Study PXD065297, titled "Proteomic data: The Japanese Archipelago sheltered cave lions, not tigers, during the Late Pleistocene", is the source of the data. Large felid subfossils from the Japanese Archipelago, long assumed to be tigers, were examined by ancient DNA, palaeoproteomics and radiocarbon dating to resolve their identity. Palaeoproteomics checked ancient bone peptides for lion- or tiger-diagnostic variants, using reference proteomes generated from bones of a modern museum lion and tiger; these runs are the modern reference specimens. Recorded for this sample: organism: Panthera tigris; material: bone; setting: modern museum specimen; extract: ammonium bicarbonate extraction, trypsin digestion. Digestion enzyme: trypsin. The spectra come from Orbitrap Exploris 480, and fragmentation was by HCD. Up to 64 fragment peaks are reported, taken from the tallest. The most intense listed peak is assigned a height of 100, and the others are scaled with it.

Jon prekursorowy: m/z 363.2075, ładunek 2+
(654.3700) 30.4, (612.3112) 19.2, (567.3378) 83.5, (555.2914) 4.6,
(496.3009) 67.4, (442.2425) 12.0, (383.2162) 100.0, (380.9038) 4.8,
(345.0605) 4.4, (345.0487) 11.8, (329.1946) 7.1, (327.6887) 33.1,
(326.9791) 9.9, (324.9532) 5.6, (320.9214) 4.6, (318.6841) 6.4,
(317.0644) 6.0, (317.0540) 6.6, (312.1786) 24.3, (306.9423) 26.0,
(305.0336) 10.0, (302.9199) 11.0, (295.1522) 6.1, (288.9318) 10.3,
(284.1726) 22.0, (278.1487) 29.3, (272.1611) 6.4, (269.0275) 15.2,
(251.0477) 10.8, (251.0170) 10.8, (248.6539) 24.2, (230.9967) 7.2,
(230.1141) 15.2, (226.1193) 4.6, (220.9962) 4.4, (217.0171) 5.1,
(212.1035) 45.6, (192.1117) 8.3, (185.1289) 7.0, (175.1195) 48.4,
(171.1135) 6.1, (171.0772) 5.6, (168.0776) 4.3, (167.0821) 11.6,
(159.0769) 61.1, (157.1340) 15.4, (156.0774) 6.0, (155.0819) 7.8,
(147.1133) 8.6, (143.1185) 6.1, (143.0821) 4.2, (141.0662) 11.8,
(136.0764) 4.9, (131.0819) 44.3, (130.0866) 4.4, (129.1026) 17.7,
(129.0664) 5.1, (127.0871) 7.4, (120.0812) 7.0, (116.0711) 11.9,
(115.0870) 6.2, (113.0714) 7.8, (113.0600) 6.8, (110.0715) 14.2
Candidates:
1. ASALAHR (prob. 0.99)
Modified residues: none
Formula: C30H52N12O9
Theoretical neutral mass: 724.3980 Da
Precursor mass error: +3.3 ppm
Explained intensity: 63%
Bond coverage: 6 of 6
Peak labels:
  383.2162 y_3
  567.3378 y_5
  496.3009 y_4
  159.0769 b_2
  175.1195 y_1
  212.1035 b_3-H2O
  131.0819 a_2
  327.6887 y_6 2+
  654.3700 y_6
  312.1786 y_2
  248.6539 y_4 2+
  284.1726 y_5 2+
  157.1340 int. AL-CO
  230.1141 b_3
  110.0715 Imm-H
  141.0662 b_2-H2O
  185.1289 int. AL
  272.1611 int. SAL
  318.6841 y_6-H2O 2+
  295.1522 y_2-NH3